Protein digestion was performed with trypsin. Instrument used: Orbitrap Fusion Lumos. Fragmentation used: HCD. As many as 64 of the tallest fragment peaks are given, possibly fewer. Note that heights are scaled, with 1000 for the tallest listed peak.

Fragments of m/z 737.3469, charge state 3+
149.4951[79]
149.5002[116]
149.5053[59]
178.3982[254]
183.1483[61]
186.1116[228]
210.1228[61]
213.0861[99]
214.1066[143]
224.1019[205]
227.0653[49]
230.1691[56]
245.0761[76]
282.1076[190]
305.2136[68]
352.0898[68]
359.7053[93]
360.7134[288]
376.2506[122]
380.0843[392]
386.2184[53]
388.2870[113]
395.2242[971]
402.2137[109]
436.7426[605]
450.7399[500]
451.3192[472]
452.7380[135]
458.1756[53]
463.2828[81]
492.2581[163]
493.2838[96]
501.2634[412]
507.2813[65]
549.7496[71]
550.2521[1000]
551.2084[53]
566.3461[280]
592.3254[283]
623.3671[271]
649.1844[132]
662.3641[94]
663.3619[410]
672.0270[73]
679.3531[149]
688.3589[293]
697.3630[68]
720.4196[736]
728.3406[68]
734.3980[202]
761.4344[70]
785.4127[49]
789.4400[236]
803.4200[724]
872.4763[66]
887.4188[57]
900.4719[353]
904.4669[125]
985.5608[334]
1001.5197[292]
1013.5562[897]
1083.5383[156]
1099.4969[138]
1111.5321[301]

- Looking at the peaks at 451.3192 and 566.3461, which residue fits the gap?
  The residue matching the gap of 115.0269 is aspartate (D), residue mass 115.0269.

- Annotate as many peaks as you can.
  y1 451.3192, y2 566.3461, y3 623.3671, y4 720.4196, y4²⁺ 360.7134, y5 887.4188, y7 1099.4969, y7²⁺ 550.2521, b1 376.2506, b2 463.2828, b3 592.3254, b4 663.3619, b5 734.3980, b8 1111.5321, y5-H3PO4 789.4400, y5-H3PO4²⁺ 395.2242, y6-H3PO4 904.4669, y6-H3PO4²⁺ 452.7380, y7-H3PO4 1001.5197, y7-H3PO4²⁺ 501.2634, b6-H3PO4 803.4200, b7-H3PO4 900.4719, b8-H3PO4 1013.5562, a8 1083.5383, internal-PD 213.0861, internal-PDS(+79.97) 380.0843, internal-PDS(+79.97)PGD 649.1844, tag ion 305.2136

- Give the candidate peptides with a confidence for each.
  (+304.21)-ASEAAS(+79.97)PLPDS(+79.97)PGDK(+304.21) (0.99)

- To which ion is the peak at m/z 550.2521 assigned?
  m/z 550.2521: y7²⁺, the last 7 residues (PDSPGDK), charge 2+.

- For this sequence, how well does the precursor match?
  Calculated m/z: 737.3473; error: -0.6 ppm.

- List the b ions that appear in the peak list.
  b1, b2, b3, b4, b5 and b8.